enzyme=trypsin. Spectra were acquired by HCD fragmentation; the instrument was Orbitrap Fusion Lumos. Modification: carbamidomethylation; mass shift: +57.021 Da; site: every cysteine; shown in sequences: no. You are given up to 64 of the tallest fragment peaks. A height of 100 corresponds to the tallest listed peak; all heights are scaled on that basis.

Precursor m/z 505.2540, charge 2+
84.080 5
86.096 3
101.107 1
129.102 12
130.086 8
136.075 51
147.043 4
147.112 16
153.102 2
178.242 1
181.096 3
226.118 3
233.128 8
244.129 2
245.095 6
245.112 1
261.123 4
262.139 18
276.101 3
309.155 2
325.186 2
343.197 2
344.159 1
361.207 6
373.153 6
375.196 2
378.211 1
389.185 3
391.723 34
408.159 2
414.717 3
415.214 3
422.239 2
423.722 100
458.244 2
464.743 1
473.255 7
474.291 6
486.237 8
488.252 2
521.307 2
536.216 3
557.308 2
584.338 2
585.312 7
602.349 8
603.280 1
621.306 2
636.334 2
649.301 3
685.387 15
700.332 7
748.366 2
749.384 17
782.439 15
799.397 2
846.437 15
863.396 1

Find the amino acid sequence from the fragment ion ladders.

Precursor at m/z 505.2540 and 2+, hence neutral mass 1008.493 Da.

y ions in order from the C-terminus, measured from water plus a proton (19.018):
y1 147.112: +128.094 = K
y2 262.139: +115.027 = D
y3 361.207: +99.068 = V
y4 474.291: +113.084 = L/I
y5 602.349: +128.058 = Q
y6 749.384: +147.035 = M(+15.99)
y7 846.437: +97.053 = P
Remaining mass between the last y ion and MH+: 163.06 = Y

From the N-terminus, the b series, with one proton (1.007) as its origin:
b2 261.123: +260.116 = maybe L/I + M(+15.99), or P + Y; order not shown
b3 408.159: +147.036 = M(+15.99)
b4 536.216: +128.057 = Q
b5 649.301: +113.085 = L/I
b6 748.366: +99.065 = V
b7 863.396: +115.030 = D
From the last b ion to the whole peptide (MH+, less water): 128.09 = K

The matched sequence, YPM(ox)QLVDK, has a theoretical mass of 1008.495 Da. These steps cannot tell L from I.

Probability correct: 99%
Labelled peaks: y7 2+ at 423.722 | Imm-Y at 136.075 | y7-CH4SO 2+ at 391.723 | y2 at 262.139 | y6 at 749.384 | y1 at 147.112 | y6-CH4SO at 685.387 | y7 at 846.437 | y7-CH4SO at 782.439 | y1-H2O at 129.102 | y5 at 602.349 | y1-NH3 at 130.086 | a2 at 233.128 | internal PM(ox)QL at 486.237 | parent-CH4SO 2+ at 473.255 | internal PM(ox)QLVD at 700.332 | internal PM(ox) at 245.095 | y3 at 361.207 | internal PM(ox)Q at 373.153 | y4 at 474.291 | Imm-K-NH3 at 84.080 | b2 at 261.123 | b4 at 536.216 | internal M(ox)QL at 389.185 | b5 at 649.301 | internal M(ox)Q at 276.101 | y7-H2O 2+ at 414.717 | Imm-L/I at 86.096 | y7-NH3 2+ at 415.214 | y6 2+ at 375.196 | y2-H2O at 244.129 | b7-CH4SO at 799.397 | internal M(ox)QLV at 488.252 | b3 at 408.159 | a5 at 621.306 | y3-H2O at 343.197 | y5-H2O at 584.338 | b6 at 748.366 | b7 at 863.396 | b3-CH4SO at 344.159 | y2-NH3 at 245.112 | Imm-K at 101.107